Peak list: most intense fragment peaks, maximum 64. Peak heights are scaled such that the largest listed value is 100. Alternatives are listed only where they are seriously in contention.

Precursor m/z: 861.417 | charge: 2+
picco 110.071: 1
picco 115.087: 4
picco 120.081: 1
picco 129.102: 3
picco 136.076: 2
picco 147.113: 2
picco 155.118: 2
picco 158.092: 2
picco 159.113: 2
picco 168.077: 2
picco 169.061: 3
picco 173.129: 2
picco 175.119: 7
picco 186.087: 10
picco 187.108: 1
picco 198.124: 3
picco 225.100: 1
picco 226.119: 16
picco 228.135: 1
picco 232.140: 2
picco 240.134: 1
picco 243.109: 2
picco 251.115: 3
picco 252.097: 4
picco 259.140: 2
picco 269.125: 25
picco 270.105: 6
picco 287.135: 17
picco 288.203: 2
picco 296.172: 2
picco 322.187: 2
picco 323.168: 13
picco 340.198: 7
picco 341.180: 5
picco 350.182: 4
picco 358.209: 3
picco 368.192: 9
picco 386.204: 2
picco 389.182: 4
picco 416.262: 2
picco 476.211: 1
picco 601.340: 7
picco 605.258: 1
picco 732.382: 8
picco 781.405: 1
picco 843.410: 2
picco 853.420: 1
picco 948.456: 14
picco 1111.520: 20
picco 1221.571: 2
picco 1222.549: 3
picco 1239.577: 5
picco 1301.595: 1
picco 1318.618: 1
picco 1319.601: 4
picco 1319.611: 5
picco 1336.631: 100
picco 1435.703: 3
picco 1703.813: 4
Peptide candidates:
* QGTVPQYSEMGQQLR | 99%
Monoisotopic mass: 1720.8203 Da
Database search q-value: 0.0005
Precursor neutral mass: 1720.819 Da
Residues the ladder does not order: Q1-G2, S8-E9, G11-Q12
Interpreted peaks: 1336.63 y11; 269.13 b3-H2O; 1111.52 y9; 287.14 b3; 226.12 PQ internal; 948.46 y8; 186.09 b2; 368.19 b4-H2O; 732.38 y6; 175.12 y1; 601.34 y5; 270.11 b3-NH3; 1239.58 y10; 389.18 PQY internal; 1319.60 y11-NH3; 1435.70 y12; 358.21 a4; 1222.55 y10-NH3; 198.12 PQ-CO internal; 169.06 b2-NH3; 168.08 b2-H2O; 1221.57 y10-H2O; 386.20 b4; 158.09 a2; 288.20 y2; 136.08 Y immonium; 259.14 a3; 416.26 y3; 605.26 PQYSE internal; 1318.62 y11-H2O; 476.21 PQYS internal

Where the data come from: Organisms in this study: Spodoptera frugiperda and Trichoplusia ni. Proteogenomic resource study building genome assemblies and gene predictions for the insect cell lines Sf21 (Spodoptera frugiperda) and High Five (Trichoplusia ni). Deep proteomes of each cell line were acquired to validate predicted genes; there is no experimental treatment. Conditions of this sample: strain: Sf21; material: cells; extract: tryptic peptides, high pH reversed-phase prefractionated; method: MaxQuant Andromeda peak list, HCD FTMS. The proteins were cleaved with trypsin. Multiply charged fragments may be listed at their singly charged m/z, since the data were charge-deconvoluted.